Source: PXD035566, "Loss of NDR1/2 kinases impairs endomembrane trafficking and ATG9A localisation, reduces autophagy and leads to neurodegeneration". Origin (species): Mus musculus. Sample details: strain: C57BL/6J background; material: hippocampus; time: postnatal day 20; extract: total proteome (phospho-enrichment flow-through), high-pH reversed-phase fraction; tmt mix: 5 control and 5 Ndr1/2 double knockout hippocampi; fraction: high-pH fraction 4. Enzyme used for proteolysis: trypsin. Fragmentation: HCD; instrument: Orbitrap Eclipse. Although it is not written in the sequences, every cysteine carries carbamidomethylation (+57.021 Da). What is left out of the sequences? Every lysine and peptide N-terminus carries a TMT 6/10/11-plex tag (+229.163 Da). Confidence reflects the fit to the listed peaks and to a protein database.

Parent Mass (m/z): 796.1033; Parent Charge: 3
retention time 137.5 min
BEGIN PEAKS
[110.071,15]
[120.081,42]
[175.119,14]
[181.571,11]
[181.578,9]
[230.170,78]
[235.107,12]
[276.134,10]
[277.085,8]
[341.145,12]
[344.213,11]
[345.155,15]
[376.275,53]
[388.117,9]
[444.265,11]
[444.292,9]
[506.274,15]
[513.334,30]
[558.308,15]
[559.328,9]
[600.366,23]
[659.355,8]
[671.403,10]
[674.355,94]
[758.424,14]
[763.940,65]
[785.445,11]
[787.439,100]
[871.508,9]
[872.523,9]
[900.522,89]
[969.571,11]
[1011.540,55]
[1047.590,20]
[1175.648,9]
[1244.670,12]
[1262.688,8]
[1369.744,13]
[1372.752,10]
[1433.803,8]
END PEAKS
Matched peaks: y1 +K (376.275), y2 +H (513.334), y3 +S (600.366), y4 +A (671.403), y5 +N (785.445), y7 +PE (1011.540), y7^2+ (506.274), b3 +SLE (559.328), b4 +D (674.355), b5 +L (787.439), b6 +I (900.522), b7 +F (1047.590), b8 +Q (1175.648), b9 +S (1262.688), b9-H2O (1244.670), a6 (872.523), int(FQ) (276.134), int(PEN) (341.145), Imm-H (110.071), Imm-F (120.081), whole tag (230.170)
Sequences that fit:
* SLEDLIFQSLPENASHK: 99%
Calculated monoisotopic mass: 2385.2946 Da; Precursor mass error: -2.7 ppm; Explained intensity: 73%; Bond coverage: 13 of 16; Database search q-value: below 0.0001; Protein match: Arginyl-tRNA--protein transferase 1 (Ate1, Q9Z2A5); Measured neutral mass: 2385.288 Da